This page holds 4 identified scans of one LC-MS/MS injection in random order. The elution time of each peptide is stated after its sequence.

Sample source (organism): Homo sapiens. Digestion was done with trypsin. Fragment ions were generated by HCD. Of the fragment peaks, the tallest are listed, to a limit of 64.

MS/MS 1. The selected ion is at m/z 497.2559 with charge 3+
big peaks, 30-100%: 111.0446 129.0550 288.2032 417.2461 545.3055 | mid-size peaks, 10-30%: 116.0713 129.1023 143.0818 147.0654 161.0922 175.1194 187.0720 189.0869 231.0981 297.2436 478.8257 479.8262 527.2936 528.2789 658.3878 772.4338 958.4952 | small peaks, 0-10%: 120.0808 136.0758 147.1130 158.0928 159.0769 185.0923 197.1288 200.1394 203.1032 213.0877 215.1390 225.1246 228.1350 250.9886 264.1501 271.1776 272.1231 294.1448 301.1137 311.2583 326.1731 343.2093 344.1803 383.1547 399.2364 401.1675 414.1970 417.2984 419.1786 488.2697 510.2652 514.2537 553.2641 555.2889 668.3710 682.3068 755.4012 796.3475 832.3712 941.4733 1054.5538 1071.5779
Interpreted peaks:
y1	175.1194
y2	288.2032
y3	417.2461
y4	545.3055
y5	658.3878
y6	772.4338
y8	958.4952
y9	1071.5779
b2	189.0869
b4	419.1786
b8	832.3712
y1-17	158.0928
y2-17	271.1776
y3-18	399.2364
y4-18	527.2936
y4-17	528.2789
y4-18^2	264.1501
y6-17	755.4012
y8-17	941.4733
y9-17	1054.5538
b3-18	272.1231
b4-18	401.1675
b5-18	514.2537
a2	161.0922
GE-28 internal	159.0769
TT-18 internal	185.0923
GE internal	187.0720
NL-28 internal	200.1394
TT internal	203.1032
TE-18 internal	213.0877
NL internal	228.1350
TE internal	231.0981
GEN internal	301.1137
TEL-18 internal	326.1731
TEL internal	344.1803
LGEN internal	414.1970
Peptide: STTELGENLQELR, high, 99%
Recorded at 40.4 min

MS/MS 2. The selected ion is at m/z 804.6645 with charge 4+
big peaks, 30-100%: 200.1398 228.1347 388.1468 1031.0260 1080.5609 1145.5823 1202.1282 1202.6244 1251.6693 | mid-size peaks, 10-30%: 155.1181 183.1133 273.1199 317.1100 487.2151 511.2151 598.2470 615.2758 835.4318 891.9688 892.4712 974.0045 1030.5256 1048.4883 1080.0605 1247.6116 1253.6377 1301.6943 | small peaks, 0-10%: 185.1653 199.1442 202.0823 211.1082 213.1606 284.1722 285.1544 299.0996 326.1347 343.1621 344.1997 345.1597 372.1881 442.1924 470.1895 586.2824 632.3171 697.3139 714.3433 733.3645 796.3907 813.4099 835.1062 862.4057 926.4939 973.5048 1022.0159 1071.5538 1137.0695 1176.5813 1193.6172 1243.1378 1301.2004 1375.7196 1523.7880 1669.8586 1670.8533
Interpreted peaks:
y2	284.1722
y5	632.3171
y6	733.3645
y7	862.4057
y8	1048.4883
y9	1176.5813
y10	1247.6116
y11	1375.7196
y13	1669.8586
y13^2	835.4318
y14^2	891.9688
y15^2	973.5048
y16^2	1030.5256
y17^2	1080.0605
y18^2	1145.5823
y19^2	1202.1282
y21^2	1301.2004
b2	228.1347
b3	343.1621
b6	615.2758
b7	714.3433
b8	813.4099
b9	926.4939
y16-17^2	1022.0159
y17-17^2	1071.5538
y18-17^2	1137.0695
y19-17^2	1193.6172
y20-17^2	1243.1378
b2-17	211.1082
b3-17	326.1347
b6-17	598.2470
b7-17	697.3139
b8-17	796.3907
a2	200.1398
VI-28 internal	185.1653
VV internal	199.1442
SN internal	202.0823
VI internal	213.1606
SNA internal	273.1199
NAV internal	285.1544
DSN-18 internal	299.0996
DSN internal	317.1100
VIM internal	344.1997
MVN internal	345.1597
SNAV internal	372.1881
DSNA internal	388.1468
y14^2 M+1	892.4712
y15^2 M+1	974.0045
y16^2 M+1	1031.0260
y17^2 M+1	1080.5609
y19^2 M+1	1202.6244
y21^2 M+1	1301.6943
y13 M+1	1670.8533
Peptide: NLDSNAVVIMVNYIFFKAKWETSFNHK, high, 99%
Recorded at 58.5 min

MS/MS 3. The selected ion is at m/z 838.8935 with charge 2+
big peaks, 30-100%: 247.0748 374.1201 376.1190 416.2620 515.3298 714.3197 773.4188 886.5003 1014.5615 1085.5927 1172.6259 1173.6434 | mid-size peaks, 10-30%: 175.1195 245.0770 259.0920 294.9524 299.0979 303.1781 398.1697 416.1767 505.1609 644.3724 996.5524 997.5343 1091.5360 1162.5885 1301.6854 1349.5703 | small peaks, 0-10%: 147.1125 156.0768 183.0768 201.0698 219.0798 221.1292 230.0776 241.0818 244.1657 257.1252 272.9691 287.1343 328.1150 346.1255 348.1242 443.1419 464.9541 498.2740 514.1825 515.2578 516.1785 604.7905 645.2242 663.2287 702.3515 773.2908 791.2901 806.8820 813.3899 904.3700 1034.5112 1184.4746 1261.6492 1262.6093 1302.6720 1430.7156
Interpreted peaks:
y1	175.1195
y2	303.1781
y3	416.2620
y4	515.3298
y5	644.3724
y6	773.4188
y7	886.5003
y8	1014.5615
y9	1085.5927
y10	1172.6259
y11	1301.6854
y12	1430.7156
b2	247.0748
b3	376.1190
b4	505.1609
b6	663.2287
b7	791.2901
b8	904.3700
y8-18	996.5524
y8-17	997.5343
b6-18	645.2242
a2	219.0798
a3	348.1242
EE-18 internal	241.0818
DE internal	245.0770
EE internal	259.0920
SAQ internal	287.1343
EES-18 internal	328.1150
EES internal	346.1255
DEE internal	374.1201
ESAQ internal	416.1767
Peptide: MDEESAQIEEVLQR, high, 99%
Recorded at 44.2 min

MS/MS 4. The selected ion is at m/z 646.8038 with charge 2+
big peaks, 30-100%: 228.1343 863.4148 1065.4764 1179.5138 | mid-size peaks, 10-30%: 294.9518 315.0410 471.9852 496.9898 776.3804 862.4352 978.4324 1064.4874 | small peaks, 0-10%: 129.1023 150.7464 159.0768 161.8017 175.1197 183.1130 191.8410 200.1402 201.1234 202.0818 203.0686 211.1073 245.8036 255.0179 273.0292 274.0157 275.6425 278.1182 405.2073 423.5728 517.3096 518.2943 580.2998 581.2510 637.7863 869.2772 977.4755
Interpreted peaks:
y1	175.1197
y3	405.2073
y4	518.2943
y6	776.3804
y7	863.4148
y8	978.4324
y9	1065.4764
y10	1179.5138
b2	228.1343
y10-18^2	581.2510
b2-17	211.1073
a2	200.1402
NS internal	202.0818
SD internal	203.0686
Peptide: INSDSEELTQ[Deamidated]R, high, 99%
Recorded at 27.3 min